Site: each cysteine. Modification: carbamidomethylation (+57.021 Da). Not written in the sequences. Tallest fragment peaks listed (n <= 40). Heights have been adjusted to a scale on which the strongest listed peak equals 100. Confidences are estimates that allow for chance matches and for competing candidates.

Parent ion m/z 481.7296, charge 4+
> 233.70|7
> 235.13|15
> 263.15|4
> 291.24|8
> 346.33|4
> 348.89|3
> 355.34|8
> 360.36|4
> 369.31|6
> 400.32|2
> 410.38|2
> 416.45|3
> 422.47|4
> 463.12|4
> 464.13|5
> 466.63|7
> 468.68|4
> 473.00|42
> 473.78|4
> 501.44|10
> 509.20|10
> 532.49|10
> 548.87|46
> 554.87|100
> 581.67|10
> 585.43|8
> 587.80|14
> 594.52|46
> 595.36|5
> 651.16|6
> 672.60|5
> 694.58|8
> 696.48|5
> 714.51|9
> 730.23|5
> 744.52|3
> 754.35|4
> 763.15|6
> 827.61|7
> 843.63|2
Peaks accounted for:
  696.48 y5+
  473.00 y7++
  501.44 y8++
  594.52 y10++
  694.58 y12++
  763.15 y13++
  554.87 y14+++
  263.15 b2+
  400.32 b3+
  532.49 b10-H2O++
  235.13 a2+
  509.20 y13+++ or a4+
  581.67 y15-H2O+++ or y4+
What it could be:
* YVHHSLGEGTFDDYRK, 0.99
Formula: C86H122N24O27 | Monoisotopic mass: 1922.8911 Da | Precursor error: -1.0 ppm | Bonds covered: 7 of 15 | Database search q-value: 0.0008 | Source protein: Alpha-keto-acid decarboxylase (ipdC, A0A0H3KDI8) | Location: 111-126 | Organism: Staphylococcus aureus | Measured neutral mass: 1922.889 Da

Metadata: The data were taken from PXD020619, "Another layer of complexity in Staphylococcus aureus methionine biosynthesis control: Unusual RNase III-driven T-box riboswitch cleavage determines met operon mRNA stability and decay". This one is from Staphylococcus aureus subsp. aureus str. Newman. Conditions of this sample: strain: Newman; material: cells; medium: chemically defined medium without methionine; treatment: methionine addition after methionine deprivation; dose: 10 mM methionine. The proteins had been digested by trypsin. Fragment tolerance: 0.5 m/z.